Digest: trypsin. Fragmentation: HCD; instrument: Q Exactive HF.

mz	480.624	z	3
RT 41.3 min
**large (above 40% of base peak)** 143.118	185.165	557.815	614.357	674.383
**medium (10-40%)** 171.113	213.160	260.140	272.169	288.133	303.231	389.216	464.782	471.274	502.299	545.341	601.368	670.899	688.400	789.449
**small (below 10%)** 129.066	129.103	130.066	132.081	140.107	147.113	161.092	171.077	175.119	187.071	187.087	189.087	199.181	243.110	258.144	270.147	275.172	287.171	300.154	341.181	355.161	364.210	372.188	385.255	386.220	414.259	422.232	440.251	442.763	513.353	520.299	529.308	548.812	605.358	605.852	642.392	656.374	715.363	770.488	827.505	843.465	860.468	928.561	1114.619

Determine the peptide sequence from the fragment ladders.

Neutral precursor mass: 1438.850 Da, from m/z 480.624 at charge 3+.

y-ion series, C-terminus onward, starting at 19.018 (water plus a proton):
y1 175.119: +156.101 = R
y2 272.169: +97.050 = P
y3 385.255: +113.086 = L/I
y4 513.353: +128.098 = K
y5 642.392: +129.039 = E
y6 770.488: +128.096 = K
y7 827.505: +57.017 = G
y8 928.561: +101.056 = T
y10 1114.619: +186.058 = a gap that could be A + D, or E + G
The whole peptide (MH+) lies 325.24 above the last y ion, matching a gap (residues unknown)

What the steps support is <325.24><186.058>TGKEKLPR; they leave the rest open. I and L are not distinguished.

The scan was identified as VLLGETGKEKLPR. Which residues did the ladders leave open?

The gap of 325.24 is VLL, calculated 325.237.
The gap of 186.058 is GE, calculated 186.064.
Calculated mass 1438.851 Da; observed 1438.850 Da.

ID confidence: 99%
Fragment matches:
175.119	y1
185.165	a2
187.071	int. GE
213.160	b2
258.144	int. KE
272.169	y2
287.171	int. TGK
300.154	int. LGE
385.255	y3
414.259	y7 2+
464.782	y8 2+
513.353	y4
520.299	y9-H2O 2+
529.308	y9 2+
548.812	y10-H2O 2+
557.815	y10 2+
605.358	y11-H2O 2+
614.357	y11 2+
642.392	y5
670.899	y12 2+
770.488	y6
827.505	y7
928.561	y8
1114.619	y10
Probable second peptide in the scan: GLTSVINQK (2+), giving y1 147.113, b2 171.113, y2 275.172, y3 389.216, y4 502.299, y5 601.368, y6 688.400, y7 789.449